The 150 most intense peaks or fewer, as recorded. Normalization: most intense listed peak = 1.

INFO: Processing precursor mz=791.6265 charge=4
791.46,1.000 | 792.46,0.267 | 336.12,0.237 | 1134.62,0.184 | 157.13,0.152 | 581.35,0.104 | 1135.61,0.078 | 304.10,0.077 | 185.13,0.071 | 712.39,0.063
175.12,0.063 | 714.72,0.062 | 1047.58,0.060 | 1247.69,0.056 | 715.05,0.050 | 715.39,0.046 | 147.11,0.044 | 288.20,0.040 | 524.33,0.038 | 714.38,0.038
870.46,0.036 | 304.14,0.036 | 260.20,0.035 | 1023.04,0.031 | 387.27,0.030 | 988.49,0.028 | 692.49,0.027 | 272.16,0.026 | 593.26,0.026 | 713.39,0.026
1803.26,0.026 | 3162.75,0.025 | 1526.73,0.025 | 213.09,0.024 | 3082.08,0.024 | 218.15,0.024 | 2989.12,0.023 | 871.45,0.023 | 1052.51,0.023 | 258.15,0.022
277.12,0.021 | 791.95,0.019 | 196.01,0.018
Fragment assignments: 175.12 [y1], 288.20 [y2], 387.27 [y3], 524.33 [y4], 581.35 [y5], 712.39 [y6], 870.46 [y8], 185.13 [b2], 272.16 [b3], 988.49 [b9], 1526.73 [b13], 157.13 [a2], 713.39 [y6 M+1]
Sequence: AISPDKDNFYFEVKDDFDFGTMGHVIR [0.90]
Mods: none | Formula: C144H207N35O44S | Theoretical neutral mass: 3162.4757 Da | Matched intensity: 21% | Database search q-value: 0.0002 | Source protein: NAD(P) transhydrogenase, mitochondrial (NNT, P11024) | Protein positions: 398-424 | Observed mass: 3162.477 Da
Probably mixed in: DGYISNGELFQVLK [z=2] - 147.11 [y1], 260.20 [y2], 336.12 [b3], 1047.58 [y9], 1134.62 [y10], 1247.69 [y11]

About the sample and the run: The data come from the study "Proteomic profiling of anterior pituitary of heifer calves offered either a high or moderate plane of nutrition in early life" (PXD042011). Sample: Bos taurus. Conditions of this sample: material: anterior pituitary; time: 21 weeks of age. The enzyme used for digestion was trypsin. The measurements used Q Exactive HF as the mass spectrometer and HCD for fragmentation.